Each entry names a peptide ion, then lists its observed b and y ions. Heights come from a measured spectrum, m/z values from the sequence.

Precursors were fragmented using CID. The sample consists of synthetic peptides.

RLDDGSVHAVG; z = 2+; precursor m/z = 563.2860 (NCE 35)
880.427 = 3 b8
743.368 = 14 b7
741.353 = 1 y8
626.326 = 3 y7
525.770 = 52 b10²⁺
500.246 = 6 b4
476.236 = 100 b9²⁺
440.717 = 53 b8²⁺
385.219 = 2 b3
383.204 = 2 y4

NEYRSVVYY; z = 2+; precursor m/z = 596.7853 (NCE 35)
1011.489 = 32 b8
949.478 = 12 y7
848.426 = 100 b7
786.414 = 4 y6
749.358 = 18 b6
650.289 = 1 b5
630.313 = 2 y5
563.257 = 4 b4
506.248 = 77 b8²⁺
444.213 = 8 y3
424.717 = 6 b7²⁺
407.156 = 3 b3
345.145 = 63 y2
244.093 = 4 b2
182.081 = 8 y1

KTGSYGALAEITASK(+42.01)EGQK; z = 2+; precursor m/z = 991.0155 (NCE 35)
1852.929 = 5 y18
1834.918 = 5 b18
1751.881 = 7 y17
1706.859 = 6 b17
1694.859 = 2 y16
1649.838 = 15 b16
1607.828 = 8 y15
1520.796 = 9 b15
1444.764 = 39 y14
1387.743 = 12 y13
1350.690 = 11 b14
1316.706 = 45 y12
1263.658 = 26 b13
1203.622 = 86 y11
1192.621 = 19 b12
1132.584 = 54 y10
1091.573 = 53 b11
1003.542 = 42 y9
978.489 = 32 b10
926.968 = 8 y18²⁺
917.963 = 15 b18²⁺
890.458 = 100 y8
876.444 = 19 y17²⁺
853.933 = 8 b17²⁺
849.446 = 55 b9
847.933 = 3 y16²⁺
804.417 = 9 y15²⁺
789.410 = 44 y7
778.409 = 23 b8
722.886 = 7 y14²⁺
718.373 = 37 y6
694.375 = 2 y13²⁺
675.849 = 7 b14²⁺
665.325 = 21 b7
658.856 = 7 y12²⁺
632.333 = 13 b13²⁺
631.341 = 24 y5
602.314 = 6 y11²⁺
596.814 = 2 b12²⁺
594.288 = 6 b6
566.796 = 2 y10²⁺
546.290 = 1 b11²⁺
537.267 = 8 b5
502.275 = 5 y9²⁺
489.748 = 3 b10²⁺
461.235 = 10 y4
425.227 = 2 b9²⁺
374.203 = 5 b4
332.193 = 19 y3